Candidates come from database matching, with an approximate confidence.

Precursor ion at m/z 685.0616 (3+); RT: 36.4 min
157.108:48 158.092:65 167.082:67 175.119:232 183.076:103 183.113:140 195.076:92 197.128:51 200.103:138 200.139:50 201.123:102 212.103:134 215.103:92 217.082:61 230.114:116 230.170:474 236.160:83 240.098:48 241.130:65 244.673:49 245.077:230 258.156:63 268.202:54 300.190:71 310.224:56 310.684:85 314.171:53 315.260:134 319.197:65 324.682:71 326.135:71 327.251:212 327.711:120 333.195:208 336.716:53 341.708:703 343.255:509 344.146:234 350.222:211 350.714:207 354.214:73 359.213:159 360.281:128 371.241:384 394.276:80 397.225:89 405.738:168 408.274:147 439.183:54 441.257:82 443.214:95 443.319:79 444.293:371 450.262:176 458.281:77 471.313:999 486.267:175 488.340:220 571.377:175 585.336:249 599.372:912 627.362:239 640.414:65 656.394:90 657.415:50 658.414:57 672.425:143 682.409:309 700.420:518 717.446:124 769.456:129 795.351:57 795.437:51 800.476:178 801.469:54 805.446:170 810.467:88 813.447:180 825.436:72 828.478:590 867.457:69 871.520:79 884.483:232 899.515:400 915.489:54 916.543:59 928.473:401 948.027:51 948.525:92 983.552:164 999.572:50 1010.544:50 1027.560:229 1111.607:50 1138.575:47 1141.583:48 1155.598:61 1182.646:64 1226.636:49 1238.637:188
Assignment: (tmt)-EVK(tmt)PPEDLQDLGVR
Match probability: 90%
Formula: C85[13C]8H155N21[15N]2O28
Monoisotopic mass: 2052.1621 Da
Error: +0.4 ppm
Matched intensity: 14%
Backbone bonds with an ion: 8 of 13
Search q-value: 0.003
Source protein: ATP-binding cassette sub-family C member 8 (Abcc8, Q09429)
Protein positions: 203-216
Species: Rattus norvegicus
Residues whose order the peaks leave open: P5-E6, L8-D10, L11-V13
Peaks accounted for:
157.108  y1-H2O
158.092  y1-NH3
175.119  y1
230.170  whole tag
359.213  b1
408.274  b3^2+
444.293  y4
458.281  b2
627.362  b7^2+
805.446  b10^2+
915.489  y8
1141.583  y10
1238.637  y11

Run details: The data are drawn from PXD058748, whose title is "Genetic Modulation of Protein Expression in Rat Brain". The origin of the sample is Rattus norvegicus. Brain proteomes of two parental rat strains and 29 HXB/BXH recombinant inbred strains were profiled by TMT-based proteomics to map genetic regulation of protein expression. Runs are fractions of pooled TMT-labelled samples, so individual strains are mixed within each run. Cleaved with trypsin. Instrument and fragmentation method: Orbitrap Fusion, HCD.